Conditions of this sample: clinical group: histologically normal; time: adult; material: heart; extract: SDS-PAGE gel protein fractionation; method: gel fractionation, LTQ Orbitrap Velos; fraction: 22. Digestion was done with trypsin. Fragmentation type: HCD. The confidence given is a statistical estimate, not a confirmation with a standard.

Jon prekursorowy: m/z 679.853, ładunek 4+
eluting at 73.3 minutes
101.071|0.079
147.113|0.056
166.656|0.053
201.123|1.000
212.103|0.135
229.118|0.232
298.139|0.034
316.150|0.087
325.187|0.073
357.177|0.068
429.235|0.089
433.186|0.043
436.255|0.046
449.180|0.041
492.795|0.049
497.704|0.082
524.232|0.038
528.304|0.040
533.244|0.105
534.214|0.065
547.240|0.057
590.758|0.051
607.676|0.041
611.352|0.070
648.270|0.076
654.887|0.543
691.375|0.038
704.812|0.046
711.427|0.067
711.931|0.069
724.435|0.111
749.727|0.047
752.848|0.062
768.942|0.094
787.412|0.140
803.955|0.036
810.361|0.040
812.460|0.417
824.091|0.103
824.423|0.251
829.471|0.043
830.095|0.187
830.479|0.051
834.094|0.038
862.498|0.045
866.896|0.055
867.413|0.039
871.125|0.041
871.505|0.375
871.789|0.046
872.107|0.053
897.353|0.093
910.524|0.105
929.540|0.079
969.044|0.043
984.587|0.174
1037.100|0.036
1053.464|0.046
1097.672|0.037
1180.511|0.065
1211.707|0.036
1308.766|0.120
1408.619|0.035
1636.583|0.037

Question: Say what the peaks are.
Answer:
  147.113 y1 +K
  611.352 y5
  724.435 y6 +L
  871.505 y7 +F
  436.255 y7²⁺
  984.587 y8 +L
  492.795 y8²⁺
  1097.672 y9 +L
  1211.707 y10 +N
  1308.766 y11 +P
  654.887 y11²⁺
  711.427 y12²⁺ +L
  768.942 y13²⁺ +D
  812.460 y14²⁺ +S
  910.524 y16²⁺ +PV
  691.375 y18³⁺ +HD
  897.353 b7
  449.180 b7²⁺
  497.704 b8²⁺ +P
  547.240 b9²⁺ +V
  1180.511 b10 +S
  590.758 b10²⁺
  648.270 b11²⁺ +D
  1408.619 b12 +L
  704.812 b12²⁺
  810.361 b14²⁺ +PN
  866.896 b15²⁺ +L
  201.123 int(DL-CO)
  212.103 int(PN)
  229.118 int(DL)
  298.139 int(SDL-H2O)
  316.150 int(SDL)
  325.187 int(LPN)
  101.071 immonium Q
  711.931 y12²⁺ 13C

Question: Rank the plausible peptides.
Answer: [+43.0058]-DIQNMHDPVSDLPNLLFLDHVLK
Assignment confidence: 99%
Next best: nothing close